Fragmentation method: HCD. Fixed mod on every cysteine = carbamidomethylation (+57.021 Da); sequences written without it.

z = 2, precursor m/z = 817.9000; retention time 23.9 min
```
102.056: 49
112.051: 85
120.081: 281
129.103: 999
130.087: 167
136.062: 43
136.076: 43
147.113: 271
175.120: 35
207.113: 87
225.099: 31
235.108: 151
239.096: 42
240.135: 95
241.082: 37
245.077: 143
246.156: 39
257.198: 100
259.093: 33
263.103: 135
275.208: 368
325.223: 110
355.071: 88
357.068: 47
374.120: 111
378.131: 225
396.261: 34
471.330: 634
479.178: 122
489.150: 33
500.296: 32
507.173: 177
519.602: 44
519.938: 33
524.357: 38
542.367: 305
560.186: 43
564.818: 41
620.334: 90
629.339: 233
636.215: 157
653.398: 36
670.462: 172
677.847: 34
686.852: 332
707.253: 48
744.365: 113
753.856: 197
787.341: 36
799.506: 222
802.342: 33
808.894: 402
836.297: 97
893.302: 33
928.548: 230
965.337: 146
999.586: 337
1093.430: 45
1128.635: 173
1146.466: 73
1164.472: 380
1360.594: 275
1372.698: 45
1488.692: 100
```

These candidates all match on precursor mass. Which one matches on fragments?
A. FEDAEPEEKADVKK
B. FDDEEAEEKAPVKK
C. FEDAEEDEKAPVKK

B, which is FDDEEAEEKAPVKK. Matches among the b and y ions: 5 for A, 26 for B and 13 for C.

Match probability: 99%
Identified fragments: 102.056 immonium E | 120.081 immonium F | 129.103 y_1-H2O | 130.087 y_1-NH3 | 147.113 y_1 | 235.108 a_2 | 241.082 internal-EE-H2O | 245.077 internal-DE | 257.198 y_2-H2O | 259.093 internal-EE | 263.103 b_2 | 275.208 y_2 | 325.223 internal-PVK | 374.120 internal-DEE | 378.131 b_3 | 396.261 internal-KAPV | 471.330 y_4 | 479.178 a_4 | 489.150 internal-DDEE | 500.296 y_9++ | 507.173 b_4 | 542.367 y_5 | 564.818 y_10++ | 620.334 y_11-H2O++ | 629.339 y_11++ | 636.215 b_5 | 670.462 y_6 | 677.847 y_12-H2O++ | 686.852 y_12++ | 707.253 b_6 | 744.365 y_13++ | 799.506 y_7 | 808.894 p-H2O++ | 836.297 b_7 | 928.548 y_8 | 965.337 b_8 | 999.586 y_9 | 1093.430 b_9 | 1128.635 y_10 | 1146.466 b_10-H2O | 1164.472 b_10 | 1360.594 b_12 | 1372.698 y_12 | 1488.692 b_13